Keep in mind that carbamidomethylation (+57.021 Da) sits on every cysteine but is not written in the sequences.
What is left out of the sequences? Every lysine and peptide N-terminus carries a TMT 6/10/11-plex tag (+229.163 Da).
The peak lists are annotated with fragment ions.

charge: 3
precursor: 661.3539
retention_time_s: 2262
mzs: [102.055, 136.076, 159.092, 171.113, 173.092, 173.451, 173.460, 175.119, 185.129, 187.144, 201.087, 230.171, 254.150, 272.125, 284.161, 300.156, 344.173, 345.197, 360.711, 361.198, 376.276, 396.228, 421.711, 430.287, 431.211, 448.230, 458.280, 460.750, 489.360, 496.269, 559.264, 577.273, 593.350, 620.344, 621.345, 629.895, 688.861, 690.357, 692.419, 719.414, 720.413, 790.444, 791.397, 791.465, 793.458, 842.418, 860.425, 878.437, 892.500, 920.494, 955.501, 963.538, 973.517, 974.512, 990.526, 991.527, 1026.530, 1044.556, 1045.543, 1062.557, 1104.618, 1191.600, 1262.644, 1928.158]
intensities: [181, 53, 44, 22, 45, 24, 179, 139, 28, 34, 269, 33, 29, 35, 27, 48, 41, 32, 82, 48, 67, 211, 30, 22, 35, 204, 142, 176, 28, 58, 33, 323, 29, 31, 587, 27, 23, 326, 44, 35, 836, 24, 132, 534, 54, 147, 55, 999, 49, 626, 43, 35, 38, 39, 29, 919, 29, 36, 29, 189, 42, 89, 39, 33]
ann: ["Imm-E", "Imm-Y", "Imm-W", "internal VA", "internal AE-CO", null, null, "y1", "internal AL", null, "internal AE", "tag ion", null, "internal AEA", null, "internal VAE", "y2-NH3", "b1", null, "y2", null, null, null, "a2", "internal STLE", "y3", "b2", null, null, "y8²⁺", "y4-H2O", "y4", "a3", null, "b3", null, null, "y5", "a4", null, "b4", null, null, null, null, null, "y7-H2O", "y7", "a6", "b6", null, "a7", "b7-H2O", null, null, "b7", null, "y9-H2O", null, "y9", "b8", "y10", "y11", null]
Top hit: DLYVAEALSTLESWR [99%]
Molecular formula: C87[13C]4H141N20[15N]O28; Error: +2.0 ppm; Protein's organism: Homo sapiens; Measured neutral mass: 1981.040 Da

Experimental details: Sampled organism(s): Homo sapiens. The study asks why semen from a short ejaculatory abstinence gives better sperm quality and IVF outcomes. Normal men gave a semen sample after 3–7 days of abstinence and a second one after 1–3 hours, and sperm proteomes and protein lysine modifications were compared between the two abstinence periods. Experimental condition: material: sperm from semen; clinical group: normal. Proteolytic enzyme: trypsin. Setup: Orbitrap Fusion, HCD.